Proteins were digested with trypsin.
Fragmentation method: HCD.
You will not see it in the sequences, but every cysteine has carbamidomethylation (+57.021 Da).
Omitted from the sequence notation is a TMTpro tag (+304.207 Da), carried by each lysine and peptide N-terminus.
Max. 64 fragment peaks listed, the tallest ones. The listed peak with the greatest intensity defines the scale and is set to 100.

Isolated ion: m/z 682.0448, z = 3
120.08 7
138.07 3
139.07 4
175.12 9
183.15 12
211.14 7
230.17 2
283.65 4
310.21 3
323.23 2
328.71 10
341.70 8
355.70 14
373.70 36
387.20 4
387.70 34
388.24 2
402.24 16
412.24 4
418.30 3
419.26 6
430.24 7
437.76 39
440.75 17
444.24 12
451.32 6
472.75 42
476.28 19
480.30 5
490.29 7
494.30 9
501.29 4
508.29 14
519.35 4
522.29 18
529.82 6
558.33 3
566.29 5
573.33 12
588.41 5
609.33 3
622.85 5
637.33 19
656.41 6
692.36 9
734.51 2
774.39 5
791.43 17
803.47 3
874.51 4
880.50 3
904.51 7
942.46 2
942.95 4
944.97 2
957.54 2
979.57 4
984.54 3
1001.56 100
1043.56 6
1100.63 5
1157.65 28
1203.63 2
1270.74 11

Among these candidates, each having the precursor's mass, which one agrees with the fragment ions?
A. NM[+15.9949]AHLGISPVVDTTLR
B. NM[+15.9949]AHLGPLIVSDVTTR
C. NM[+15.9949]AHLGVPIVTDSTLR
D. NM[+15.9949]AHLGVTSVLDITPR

Answer: C
Matched b and y ions by option: 13 for A, 12 for B, 19 for C and 15 for D.

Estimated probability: 99%
Fragment assignments: 175.12 y1, 183.15 int PI-28, 211.14 int PI, 310.21 int VPI, 387.70 b4^2, 419.26 b1, 444.24 b5^2, 472.75 b6^2, 476.28 y4, 501.29 y9^2, 522.29 b7^2, 566.29 b2, 573.33 b3-64, 609.33 a3, 637.33 b3, 692.36 y6, 774.39 b4, 791.43 y7, 880.50 b6-64, 904.51 y8, 979.57 b7-64, 984.54 y9-17, 1001.56 y9, 1043.56 b7, 1100.63 y10, 1157.65 y11, 1270.74 y12